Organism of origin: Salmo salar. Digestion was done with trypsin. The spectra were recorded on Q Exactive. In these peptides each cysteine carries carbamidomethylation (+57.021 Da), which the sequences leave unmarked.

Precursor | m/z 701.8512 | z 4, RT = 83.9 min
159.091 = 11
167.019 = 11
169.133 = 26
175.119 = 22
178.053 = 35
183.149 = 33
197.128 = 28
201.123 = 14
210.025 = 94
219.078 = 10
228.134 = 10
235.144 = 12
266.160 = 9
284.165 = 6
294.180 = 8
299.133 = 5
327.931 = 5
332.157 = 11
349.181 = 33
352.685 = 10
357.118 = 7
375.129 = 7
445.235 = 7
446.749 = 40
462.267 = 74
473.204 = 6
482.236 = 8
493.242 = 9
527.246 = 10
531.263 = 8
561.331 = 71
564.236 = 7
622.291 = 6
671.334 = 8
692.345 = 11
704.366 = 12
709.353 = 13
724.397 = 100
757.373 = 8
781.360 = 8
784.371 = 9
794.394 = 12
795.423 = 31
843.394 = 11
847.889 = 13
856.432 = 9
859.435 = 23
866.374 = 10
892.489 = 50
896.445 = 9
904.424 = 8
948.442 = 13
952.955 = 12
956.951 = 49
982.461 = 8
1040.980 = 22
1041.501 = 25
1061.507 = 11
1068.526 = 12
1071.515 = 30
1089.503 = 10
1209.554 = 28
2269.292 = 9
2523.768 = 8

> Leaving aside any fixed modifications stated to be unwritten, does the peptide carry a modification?
None to report.

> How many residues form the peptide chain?
Residues: 25.

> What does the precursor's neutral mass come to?
In daltons, 2803.376, from (m/z − 1.00728) × 4.

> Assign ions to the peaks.
y_1 175.12
y_3 349.18
y_4 462.27
y_5 561.33
y_6 724.40
y_7 795.42
y_8 892.49
y_8++ 446.75
b_2 266.16
b_4 482.24
b_6 709.35
b_7 856.43
b_8++ 493.24
b_17++ 956.95
b_19++ 1040.98
y_3-NH3 332.16
y_4-NH3 445.24
b_6-NH3 692.35
b_17-NH3++ 948.44
int LS 201.12
int LN 228.13

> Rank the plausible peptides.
{"HKTDLNFENLKGGDDLDPAYVLSSR": "almost certain"}

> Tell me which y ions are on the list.
y1, y3, y4, y5, y6, y7 and y8.

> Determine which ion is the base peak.
The signal at m/z 724.397 corresponds to y_6, namely the last 6 residues (YVLSSR), charge 1+.